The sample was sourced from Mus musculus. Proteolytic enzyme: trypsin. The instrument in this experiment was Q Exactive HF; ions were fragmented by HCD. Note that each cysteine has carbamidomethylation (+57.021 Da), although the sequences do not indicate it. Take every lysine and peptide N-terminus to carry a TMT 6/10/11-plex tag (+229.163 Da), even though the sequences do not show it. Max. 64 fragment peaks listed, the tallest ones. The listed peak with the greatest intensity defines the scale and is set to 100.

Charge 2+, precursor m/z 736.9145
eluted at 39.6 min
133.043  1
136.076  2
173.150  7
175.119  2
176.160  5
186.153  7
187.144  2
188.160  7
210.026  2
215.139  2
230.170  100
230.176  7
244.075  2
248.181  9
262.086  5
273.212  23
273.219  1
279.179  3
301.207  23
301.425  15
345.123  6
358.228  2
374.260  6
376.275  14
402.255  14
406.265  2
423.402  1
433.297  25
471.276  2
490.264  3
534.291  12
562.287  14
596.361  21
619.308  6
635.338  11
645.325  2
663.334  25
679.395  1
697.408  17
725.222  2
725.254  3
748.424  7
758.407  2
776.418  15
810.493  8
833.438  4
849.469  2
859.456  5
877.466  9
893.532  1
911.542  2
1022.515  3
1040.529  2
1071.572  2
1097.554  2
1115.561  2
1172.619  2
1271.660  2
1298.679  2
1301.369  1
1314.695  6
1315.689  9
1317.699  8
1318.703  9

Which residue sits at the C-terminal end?
K = lysine.

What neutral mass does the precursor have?
Take the m/z, subtract 1.00728, multiply what remains by 2, and you get 1471.814 Da.

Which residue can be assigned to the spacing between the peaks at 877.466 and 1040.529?
The residue mass of tyrosine (Y) is 163.063, which matches the gap of 163.063.

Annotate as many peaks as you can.
- y1 +K, 376.28
- y2 +G, 433.30
- y3 +Y, 596.36
- y4 +T, 697.41
- y5 +L, 810.49
- y6 +T, 911.54
- y7 +C, 1071.57
- y8 +T, 1172.62
- b1 +A, 301.21
- b2 +T, 402.26
- b3 +C, 562.29
- b4 +T, 663.33
- b5 +L, 776.42
- b6 +T, 877.47
- b7 +Y, 1040.53
- b8 +G, 1097.55
- y4-H2O, 679.40
- y6-H2O, 893.53
- b4-H2O, 645.33
- b5-H2O, 758.41
- b6-H2O, 859.46
- b7-H2O, 1022.52
- a1, 273.21
- a2, 374.26
- a3, 534.29
- a4, 635.34
- a5, 748.42
- a6, 849.47
- int TL-CO, 187.14
- int TL, 215.14
- int TC-H2O, 244.08
- int TC, 262.09
- immonium C(cam), 133.04
- immonium Y, 136.08
- intact tag, 230.17

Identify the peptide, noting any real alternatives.
ATCTLTYGK (99%)

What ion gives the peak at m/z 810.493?
The peak at m/z 810.493 comes from y5, that is, the last 5 residues (LTYGK), charge 1+.

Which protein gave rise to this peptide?
Disco-interacting protein 2 homolog A (Dip2a, Q8BWT5), residues 313 to 321.